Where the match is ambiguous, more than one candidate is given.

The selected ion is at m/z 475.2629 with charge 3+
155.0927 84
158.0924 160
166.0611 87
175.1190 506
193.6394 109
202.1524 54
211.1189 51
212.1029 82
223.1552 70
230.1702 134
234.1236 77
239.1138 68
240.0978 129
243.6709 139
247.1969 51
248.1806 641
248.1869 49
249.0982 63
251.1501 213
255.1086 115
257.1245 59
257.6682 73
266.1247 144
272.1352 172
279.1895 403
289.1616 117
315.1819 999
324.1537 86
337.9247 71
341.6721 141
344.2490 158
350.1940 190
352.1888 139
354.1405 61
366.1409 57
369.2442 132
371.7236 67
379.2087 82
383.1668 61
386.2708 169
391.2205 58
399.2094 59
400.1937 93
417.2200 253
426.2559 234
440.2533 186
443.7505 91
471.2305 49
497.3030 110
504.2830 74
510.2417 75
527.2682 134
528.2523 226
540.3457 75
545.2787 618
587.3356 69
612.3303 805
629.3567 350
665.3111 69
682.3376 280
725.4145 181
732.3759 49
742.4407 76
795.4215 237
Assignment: [TMT6plex]-RQDLHQQNR
Confidence in the match: very high
Other contenders: none found
Elemental formula: C55[13C]4H99N22[15N]O18
Calculated mass: 1422.7643 Da
Matched intensity: 65%
Backbone bonds with an ion: 8 of 8
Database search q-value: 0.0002
Observed mass: 1422.767 Da
Fragment matches: 158.0924 is y1-NH3, 175.1190 is y1, 193.6394 is b1++, 223.1552 is LH-CO internal, 230.1702 is cleaved tag, 251.1501 is LH internal, 257.1245 is QQ internal, 257.6682 is b2++, 266.1247 is HQ internal, 272.1352 is y2-NH3, 289.1616 is y2, 315.1819 is b3++, 341.6721 is y5++, 371.7236 is b4++, 379.2087 is LHQ internal, 386.2708 is b1, 399.2094 is y3-H2O, 400.1937 is y3-NH3, 417.2200 is y3, 440.2533 is b5++, 497.3030 is b2-NH3, 504.2830 is b6++, 527.2682 is y4-H2O, 528.2523 is y4-NH3, 545.2787 is y4, 612.3303 is b3-NH3, 629.3567 is b3, 665.3111 is y5-NH3, 682.3376 is y5, 725.4145 is b4-NH3, 742.4407 is b4, 795.4215 is y6

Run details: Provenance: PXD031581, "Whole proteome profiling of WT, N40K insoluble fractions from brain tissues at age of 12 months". The sample comes from Mus musculus. The sample: run type: fraction series; material: hippocampus; time: 12 months of age; extract: RIPA-insoluble fraction (8 M urea, 2% SDS); tmt mix: wild type and N40K transgenic; fraction: 25. Digestion enzyme: trypsin. Instrument: Q Exactive HF (fragmentation by HCD).